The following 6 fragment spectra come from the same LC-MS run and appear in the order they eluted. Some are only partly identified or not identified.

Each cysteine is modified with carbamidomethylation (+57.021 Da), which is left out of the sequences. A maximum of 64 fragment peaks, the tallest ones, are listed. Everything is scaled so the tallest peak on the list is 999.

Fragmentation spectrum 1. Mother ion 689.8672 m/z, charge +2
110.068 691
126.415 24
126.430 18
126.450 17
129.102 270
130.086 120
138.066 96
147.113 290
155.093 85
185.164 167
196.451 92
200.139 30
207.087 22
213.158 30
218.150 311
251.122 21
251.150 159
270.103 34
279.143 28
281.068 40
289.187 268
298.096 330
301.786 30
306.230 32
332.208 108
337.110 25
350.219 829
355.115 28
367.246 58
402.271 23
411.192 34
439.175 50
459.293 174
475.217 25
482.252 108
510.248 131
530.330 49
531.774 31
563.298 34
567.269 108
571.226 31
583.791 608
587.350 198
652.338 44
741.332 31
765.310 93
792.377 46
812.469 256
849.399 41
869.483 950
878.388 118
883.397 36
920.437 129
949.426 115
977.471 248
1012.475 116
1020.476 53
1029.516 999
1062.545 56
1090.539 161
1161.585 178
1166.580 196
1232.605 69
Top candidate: VLHCGPQGAGLAAK - 99%
Modifications: only the fixed ones
Calculated mass: 1377.7187 Da
Bonds covered: 11 of 13
Measured neutral mass: 1377.720 Da
Annotation: 1029.516 (y11); 869.483 (y10); 350.219 (b3); 583.791 (y12(2+)); 298.096 (internal-HC); 218.150 (y2); 147.113 (y1); 129.102 (y1-H2O); 289.187 (y3); 812.469 (y9); 977.471 (b10); 587.350 (y7); 1166.580 (y12); 1161.585 (b12); 459.293 (y5); 185.164 (a2); 1090.539 (b11); 251.150 (internal-LH); 510.248 (b4); 920.437 (b9); 130.086 (y1-NH3); 332.208 (b3-H2O); 482.252 (a4); 567.269 (b5); 1062.545 (a11); 530.330 (y6); 792.377 (b7); 849.399 (b8); 270.103 (internal-HC-CO); 200.139 (y2-H2O); 213.158 (b2); 355.115 (internal-HCG); 402.271 (y4)

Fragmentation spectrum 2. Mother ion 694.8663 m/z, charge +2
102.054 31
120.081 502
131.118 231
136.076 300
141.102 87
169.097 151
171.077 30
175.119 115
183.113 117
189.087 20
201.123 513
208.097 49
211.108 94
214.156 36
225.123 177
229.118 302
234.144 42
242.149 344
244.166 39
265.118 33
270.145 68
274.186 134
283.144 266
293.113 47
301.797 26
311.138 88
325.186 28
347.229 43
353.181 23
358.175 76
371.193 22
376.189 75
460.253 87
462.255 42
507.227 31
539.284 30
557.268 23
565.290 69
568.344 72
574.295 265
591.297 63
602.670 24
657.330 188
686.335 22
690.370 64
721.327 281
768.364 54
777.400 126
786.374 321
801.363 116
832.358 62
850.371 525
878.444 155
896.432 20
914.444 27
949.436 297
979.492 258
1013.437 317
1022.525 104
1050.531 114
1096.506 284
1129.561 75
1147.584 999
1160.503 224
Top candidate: IQPATTSVEDLSK - 99%
Modifications: none
Calculated mass: 1387.7195 Da
Bonds covered: 10 of 12
Measured neutral mass: 1387.718 Da
Annotation: 1147.584 (y11); 242.149 (b2); 574.295 (y11(2+)); 979.492 (y9); 225.123 (b2-NH3); 878.444 (y8); 777.400 (y7); 1050.531 (y10); 1129.561 (y11-H2O); 565.290 (y11-H2O(2+)); 270.145 (internal-PAT); 690.370 (y6); 591.297 (y5); 347.229 (y3); 462.255 (y4); 234.144 (y2); 214.156 (a2); 102.054 (Imm-E); 371.193 (internal-PATT)
Probable co-eluting peptide: EVFYEM(ox)NGEVR, charge 2, m/z 694.81; its peaks: 175.119 (y1); 229.118 (b2); 274.186 (y2); 376.189 (b3); 460.253 (y4); 721.327 (y6); 850.371 (y7); 1013.437 (y8); 1160.503 (y9)

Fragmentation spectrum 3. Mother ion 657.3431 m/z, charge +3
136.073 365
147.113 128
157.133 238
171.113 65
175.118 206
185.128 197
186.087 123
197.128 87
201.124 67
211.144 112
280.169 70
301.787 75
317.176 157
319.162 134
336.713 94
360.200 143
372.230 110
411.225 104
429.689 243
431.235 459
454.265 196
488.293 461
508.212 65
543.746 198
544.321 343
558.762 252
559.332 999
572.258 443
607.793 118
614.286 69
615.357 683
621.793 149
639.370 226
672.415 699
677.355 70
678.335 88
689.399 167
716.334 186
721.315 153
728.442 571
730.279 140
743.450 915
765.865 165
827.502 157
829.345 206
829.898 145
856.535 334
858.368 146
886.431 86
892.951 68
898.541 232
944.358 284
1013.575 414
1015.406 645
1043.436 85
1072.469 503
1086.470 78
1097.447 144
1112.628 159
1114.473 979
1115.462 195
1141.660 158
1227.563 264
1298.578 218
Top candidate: KANDEYHVDAVLALAANR - 55%; or ANDEYHVDAVLALAANRK - 35%
More than one sequence is compatible with the scan.
Measured neutral mass: 1969.007 Da
Annotation for the first candidate: 615.357 (y6); 728.442 (y7); 1072.469 (b9); 431.235 (y4); 572.258 (b10(2+)); 1013.575 (y10); 136.073 (Imm-Y); 544.321 (y5); 429.689 (b7(2+)); 898.541 (y9); 175.118 (y1); 1112.628 (y11); 827.502 (y8); 721.315 (b6); 621.793 (b11(2+)); 858.368 (b7); 360.200 (y3); 678.335 (b12(2+))

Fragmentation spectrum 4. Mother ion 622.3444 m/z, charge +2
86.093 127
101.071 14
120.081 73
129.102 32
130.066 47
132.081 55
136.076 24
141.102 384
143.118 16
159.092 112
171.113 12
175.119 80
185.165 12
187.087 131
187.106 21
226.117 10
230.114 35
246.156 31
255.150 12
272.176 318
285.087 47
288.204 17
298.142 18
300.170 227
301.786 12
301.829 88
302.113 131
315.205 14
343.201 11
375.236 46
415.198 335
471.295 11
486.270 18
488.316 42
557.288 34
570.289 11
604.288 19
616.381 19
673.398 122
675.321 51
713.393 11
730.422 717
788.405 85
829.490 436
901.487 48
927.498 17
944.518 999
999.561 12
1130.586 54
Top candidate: LWDVGGQLSLR - 99%
Modifications: none
Calculated mass: 1242.6721 Da
Bonds covered: 10 of 10
Measured neutral mass: 1242.674 Da
Annotation: 944.518 (y9); 730.422 (y7); 829.490 (y8); 415.198 (b3); 272.176 (a2); 300.170 (b2); 302.113 (internal-WD); 673.398 (y6); 159.092 (Imm-W); 175.119 (y1); 1130.586 (y10); 375.236 (y3); 488.316 (y4); 557.288 (y10-NH3(2+)); 616.381 (y5); 288.204 (y2); 927.498 (y9-NH3); 101.071 (Imm-Q); 713.393 (y7-NH3); 471.295 (y4-NH3)

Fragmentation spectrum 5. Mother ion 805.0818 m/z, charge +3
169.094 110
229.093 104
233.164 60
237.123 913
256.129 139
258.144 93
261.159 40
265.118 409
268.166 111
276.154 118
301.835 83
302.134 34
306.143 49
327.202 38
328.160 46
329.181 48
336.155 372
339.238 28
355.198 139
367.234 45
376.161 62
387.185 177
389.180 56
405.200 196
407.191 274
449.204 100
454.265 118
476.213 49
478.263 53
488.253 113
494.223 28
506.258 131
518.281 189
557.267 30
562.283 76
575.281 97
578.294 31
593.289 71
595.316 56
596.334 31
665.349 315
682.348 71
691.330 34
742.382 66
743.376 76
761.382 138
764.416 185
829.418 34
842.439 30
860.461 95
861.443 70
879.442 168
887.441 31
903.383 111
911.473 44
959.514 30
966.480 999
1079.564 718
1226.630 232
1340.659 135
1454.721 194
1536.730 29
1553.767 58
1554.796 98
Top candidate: TYAAVSPAVVNNFISDVFIEEK - 99%
Modifications: none
Calculated mass: 2412.2213 Da
Bonds covered: 18 of 21
Measured neutral mass: 2412.224 Da
Annotation: 966.480 (y8); 237.123 (a2); 1079.564 (y9); 265.118 (b2); 336.155 (b3); 665.349 (y5); 407.191 (b4); 1226.630 (y10); 405.200 (y3); 1454.721 (y12); 518.281 (y4); 764.416 (y6); 387.185 (y3-H2O); 879.442 (y7); 256.129 (internal-SPA); 355.198 (internal-AVSP); 761.382 (b8); 1340.659 (y11); 506.258 (b5); 276.154 (y2); 488.253 (b5-H2O); 268.166 (internal-PAV); 229.093 (internal-NN); 449.204 (internal-SDVF); 575.281 (b6-H2O); 860.461 (b9); 258.144 (y2-H2O); 743.376 (b8-H2O); 593.289 (b6); 861.443 (y7-H2O); 376.161 (internal-NNF); 233.164 (internal-FI-CO); 1553.767 (y13); 389.180 (b4-H2O); 595.316 (internal-PAVVNN); 478.263 (a5); 306.143 (internal-YAA); 329.181 (internal-AAVS); 328.160 (internal-VNN); 367.234 (internal-PAVV); 261.159 (internal-FI); 302.134 (internal-SDV); 959.514 (b10); 842.439 (b9-H2O); 1536.730 (y13-NH3)

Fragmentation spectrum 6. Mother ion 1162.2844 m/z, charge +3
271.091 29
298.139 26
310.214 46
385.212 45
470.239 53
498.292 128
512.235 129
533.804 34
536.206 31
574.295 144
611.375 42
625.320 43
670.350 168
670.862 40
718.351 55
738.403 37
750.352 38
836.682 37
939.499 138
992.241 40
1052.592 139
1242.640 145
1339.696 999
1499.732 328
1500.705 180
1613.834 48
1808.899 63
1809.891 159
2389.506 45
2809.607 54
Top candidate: AELALIAQELPAEVDIPVICPPTLVNGSPSQSR - 90%
Modifications: only the fixed ones
Calculated mass: 3483.8283 Da
Bonds covered: 11 of 32
Measured neutral mass: 3483.831 Da
Annotation: 1339.696 (y13); 1499.732 (y14); 670.350 (y13(2+)); 1242.640 (y12); 574.295 (y5); 1052.592 (b10); 939.499 (b9); 512.235 (internal-PAEVD); 498.292 (b5); 1808.899 (y17); 718.351 (y7); 470.239 (internal-PVIC); 310.214 (internal-IPV); 385.212 (b4); 625.320 (internal-PAEVDI); 611.375 (b6); 750.352 (y14(2+)); 298.139 (internal-PAE)

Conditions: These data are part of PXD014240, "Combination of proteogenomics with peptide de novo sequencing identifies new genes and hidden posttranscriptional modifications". Origin (species): Sordaria macrospora. The enzyme used for digestion was trypsin.